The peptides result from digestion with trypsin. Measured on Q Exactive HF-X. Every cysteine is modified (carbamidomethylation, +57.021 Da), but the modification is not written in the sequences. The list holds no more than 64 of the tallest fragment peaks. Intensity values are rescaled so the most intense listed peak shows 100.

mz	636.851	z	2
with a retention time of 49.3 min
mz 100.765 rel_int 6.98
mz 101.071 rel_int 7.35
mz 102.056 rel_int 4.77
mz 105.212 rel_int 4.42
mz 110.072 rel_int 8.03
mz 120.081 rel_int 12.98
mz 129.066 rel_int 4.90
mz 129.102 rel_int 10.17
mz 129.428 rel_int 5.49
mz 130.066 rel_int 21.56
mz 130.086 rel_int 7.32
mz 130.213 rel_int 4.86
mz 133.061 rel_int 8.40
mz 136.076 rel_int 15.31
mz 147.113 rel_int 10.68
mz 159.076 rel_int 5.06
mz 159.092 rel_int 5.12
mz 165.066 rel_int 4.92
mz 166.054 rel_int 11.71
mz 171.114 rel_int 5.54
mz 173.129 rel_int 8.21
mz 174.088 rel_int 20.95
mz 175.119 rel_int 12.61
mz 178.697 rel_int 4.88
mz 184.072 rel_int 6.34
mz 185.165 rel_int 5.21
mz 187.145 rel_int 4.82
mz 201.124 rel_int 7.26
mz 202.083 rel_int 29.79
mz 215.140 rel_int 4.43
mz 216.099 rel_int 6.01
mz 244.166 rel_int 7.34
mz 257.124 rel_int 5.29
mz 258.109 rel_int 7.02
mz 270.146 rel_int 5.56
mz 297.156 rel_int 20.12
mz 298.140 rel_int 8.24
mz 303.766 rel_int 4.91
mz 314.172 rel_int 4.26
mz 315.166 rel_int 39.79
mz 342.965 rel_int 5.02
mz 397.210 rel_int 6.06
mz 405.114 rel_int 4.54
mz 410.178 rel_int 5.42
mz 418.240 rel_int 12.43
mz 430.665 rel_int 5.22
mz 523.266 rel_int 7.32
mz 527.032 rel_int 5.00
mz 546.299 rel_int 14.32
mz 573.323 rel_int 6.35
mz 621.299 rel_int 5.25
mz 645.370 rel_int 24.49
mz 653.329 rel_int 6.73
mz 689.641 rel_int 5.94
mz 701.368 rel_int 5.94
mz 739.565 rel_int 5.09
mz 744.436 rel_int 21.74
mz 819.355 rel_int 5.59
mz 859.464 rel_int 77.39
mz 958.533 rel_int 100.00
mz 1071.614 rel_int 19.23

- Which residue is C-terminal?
  Arginine [R].

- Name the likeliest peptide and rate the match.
  NSIVDVVQSVGR, 0.99

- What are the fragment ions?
  imm(Q) 101.071
int. SI-CO 173.129
a2 174.088
y1 175.119
b2-H2O 184.072
int. SI 201.124
b2 202.083
int. QS 216.099
b3-H2O 297.156
b3-NH3 298.140
int. VDV 314.172
b3 315.166
b4-NH3 397.210
y4 418.240
y5 546.299
y6 645.370
y7 744.436
y8 859.464
y9 958.533
y10 1071.614

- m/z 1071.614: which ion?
  The signal at m/z 1071.614 corresponds to y10, namely the last 10 residues (IVDVVQSVGR), charge 1+.

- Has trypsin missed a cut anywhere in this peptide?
  Missed sites: 0.

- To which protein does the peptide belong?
  Helicase (ERS007741_01847, A0A655IXM8, Mycobacterium tuberculosis), residues 564 to 575; number of other genes with the same peptide: 3.

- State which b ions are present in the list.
  b2 and b3.